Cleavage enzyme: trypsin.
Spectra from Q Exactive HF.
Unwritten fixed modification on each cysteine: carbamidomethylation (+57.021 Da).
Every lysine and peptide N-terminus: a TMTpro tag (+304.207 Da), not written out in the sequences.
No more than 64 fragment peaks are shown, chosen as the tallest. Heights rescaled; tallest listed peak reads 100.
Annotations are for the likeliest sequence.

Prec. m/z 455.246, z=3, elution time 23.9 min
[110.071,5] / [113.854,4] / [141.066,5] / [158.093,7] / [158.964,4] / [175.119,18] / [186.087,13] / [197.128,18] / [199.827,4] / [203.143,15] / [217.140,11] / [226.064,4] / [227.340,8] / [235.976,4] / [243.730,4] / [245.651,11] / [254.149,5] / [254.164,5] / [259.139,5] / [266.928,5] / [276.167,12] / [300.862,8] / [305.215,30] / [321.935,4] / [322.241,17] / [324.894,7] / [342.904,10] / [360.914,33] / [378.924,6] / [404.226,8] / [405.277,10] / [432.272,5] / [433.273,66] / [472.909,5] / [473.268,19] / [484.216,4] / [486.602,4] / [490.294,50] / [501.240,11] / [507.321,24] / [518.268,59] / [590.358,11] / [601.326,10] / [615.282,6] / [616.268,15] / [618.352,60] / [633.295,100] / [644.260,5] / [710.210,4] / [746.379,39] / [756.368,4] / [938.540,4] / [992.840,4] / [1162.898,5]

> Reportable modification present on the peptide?
Modifications to report: none.

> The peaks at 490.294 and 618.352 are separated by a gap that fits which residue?
With a residue mass of 128.059, glutamine (Q) matches the gap of 128.058.

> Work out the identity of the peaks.
175.12: y1 +R
276.17: y2 +T
404.23: y3 +Q
518.27: y4 +N
633.30: y5 +D
746.38: y6 +I
433.27: b1 +Q
490.29: b2 +G
618.35: b3 +Q
158.09: y1-NH3
259.14: y2-NH3
501.24: y4-NH3
615.28: y5-H2O
616.27: y5-NH3
473.27: b2-NH3
601.33: b3-NH3
405.28: a1
590.36: a3
186.09: internal GQ
305.22: tag ion

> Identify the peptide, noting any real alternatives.
QGQIDNQTR
Match probability: 99%
Competing matches: none

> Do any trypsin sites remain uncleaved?
No missed cleavages.

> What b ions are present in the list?
b1, b2 and b3.

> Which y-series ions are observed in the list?
y1, y2, y3, y4, y5 and y6.

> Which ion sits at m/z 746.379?
m/z 746.379 = y6; the last 6 residues (IDNQTR), charge 1+.